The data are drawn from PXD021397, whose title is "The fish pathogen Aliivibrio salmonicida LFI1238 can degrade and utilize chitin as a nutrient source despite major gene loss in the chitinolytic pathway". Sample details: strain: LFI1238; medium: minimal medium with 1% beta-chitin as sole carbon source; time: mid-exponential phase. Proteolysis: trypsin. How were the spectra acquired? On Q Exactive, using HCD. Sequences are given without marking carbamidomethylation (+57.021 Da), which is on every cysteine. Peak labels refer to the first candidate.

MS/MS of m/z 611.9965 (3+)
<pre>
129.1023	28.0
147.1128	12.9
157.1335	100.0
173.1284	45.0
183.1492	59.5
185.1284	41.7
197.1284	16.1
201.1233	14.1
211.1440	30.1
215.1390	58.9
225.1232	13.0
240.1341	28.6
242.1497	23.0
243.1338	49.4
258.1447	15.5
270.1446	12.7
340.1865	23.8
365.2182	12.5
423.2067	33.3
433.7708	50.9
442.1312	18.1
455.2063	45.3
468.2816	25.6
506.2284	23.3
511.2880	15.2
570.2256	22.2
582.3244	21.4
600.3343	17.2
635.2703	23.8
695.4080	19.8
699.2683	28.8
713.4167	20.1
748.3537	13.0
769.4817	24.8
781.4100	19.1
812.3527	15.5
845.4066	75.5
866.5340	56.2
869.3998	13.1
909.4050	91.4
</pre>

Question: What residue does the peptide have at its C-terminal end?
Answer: Glutamate, written E.

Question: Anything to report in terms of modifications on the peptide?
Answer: Yes, report oxidation on M15 and oxidation on M16.

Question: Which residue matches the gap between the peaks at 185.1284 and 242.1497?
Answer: Delta = 57.0213; match: glycine (G) (residue mass 57.0215).

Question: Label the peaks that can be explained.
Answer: 442.13 [y3 +M(ox)M(ox)E] | 570.23 [y4 +K] | 699.27 [y5 +E] | 812.35 [y6 +I] | 909.41 [y7 +P] | 455.21 [y7^2+] | 185.13 [b2 +AL] | 242.15 [b3 +G] | 600.33 [b7] | 713.42 [b8 +L] | 506.23 [y4-CH4SO] | 635.27 [y5-CH4SO] | 748.35 [y6-CH4SO] | 845.41 [y7-CH4SO] | 423.21 [y7-CH4SO^2+] | 582.32 [b7-H2O] | 695.41 [b8-H2O] | 157.13 [a2] | 340.19 [internal PIE] | 468.28 [internal PIEK]

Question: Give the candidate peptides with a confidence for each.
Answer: ALGASSILVLPIEKM(ox)M(ox)E (99%)

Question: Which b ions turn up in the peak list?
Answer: b2, b3, b7 and b8.